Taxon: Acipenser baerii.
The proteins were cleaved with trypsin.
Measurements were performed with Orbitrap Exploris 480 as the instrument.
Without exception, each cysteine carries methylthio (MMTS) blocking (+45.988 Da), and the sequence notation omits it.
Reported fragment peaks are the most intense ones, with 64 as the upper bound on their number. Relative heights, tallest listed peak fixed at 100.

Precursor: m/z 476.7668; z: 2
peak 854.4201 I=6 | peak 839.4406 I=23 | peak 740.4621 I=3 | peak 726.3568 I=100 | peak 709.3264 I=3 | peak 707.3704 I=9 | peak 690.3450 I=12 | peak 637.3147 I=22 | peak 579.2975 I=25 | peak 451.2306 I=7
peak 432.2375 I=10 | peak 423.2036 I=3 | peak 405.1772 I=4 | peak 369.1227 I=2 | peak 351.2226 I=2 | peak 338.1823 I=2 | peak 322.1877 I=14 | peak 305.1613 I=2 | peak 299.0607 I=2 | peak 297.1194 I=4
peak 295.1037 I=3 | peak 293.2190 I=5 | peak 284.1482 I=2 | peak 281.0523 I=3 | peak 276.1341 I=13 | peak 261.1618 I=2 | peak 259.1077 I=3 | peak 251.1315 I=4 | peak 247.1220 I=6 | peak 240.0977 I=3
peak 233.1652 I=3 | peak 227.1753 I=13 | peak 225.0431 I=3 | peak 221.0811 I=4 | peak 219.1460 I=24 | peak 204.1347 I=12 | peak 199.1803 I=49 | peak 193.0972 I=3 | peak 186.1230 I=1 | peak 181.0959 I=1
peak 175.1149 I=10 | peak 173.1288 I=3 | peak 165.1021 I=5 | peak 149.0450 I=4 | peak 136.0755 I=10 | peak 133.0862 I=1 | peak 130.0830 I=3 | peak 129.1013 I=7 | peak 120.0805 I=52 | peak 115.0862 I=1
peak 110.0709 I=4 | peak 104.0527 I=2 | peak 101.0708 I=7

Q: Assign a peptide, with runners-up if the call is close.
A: IIFQEFR
Assignment confidence: near certain, 98%

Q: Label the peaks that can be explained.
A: immonium Q (101.0708) | immonium F (120.0805) | a2 (199.1803) | b2 (227.1753) | internal IF-CO (233.1652) | internal IF (261.1618) | internal FQ (276.1341) | y2-NH3 (305.1613) | y2 (322.1877) | internal FQE (405.1772) | y3 (451.2306) | y5-NH3 (709.3264) | y5 (726.3568) | y6 (839.4406)

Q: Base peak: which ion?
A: m/z 726.3568 represents y5, namely the last 5 residues (FQEFR), charge 1+.

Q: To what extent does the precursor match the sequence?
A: The theoretical value, m/z 476.7662, yields a relative error of +1.3 ppm.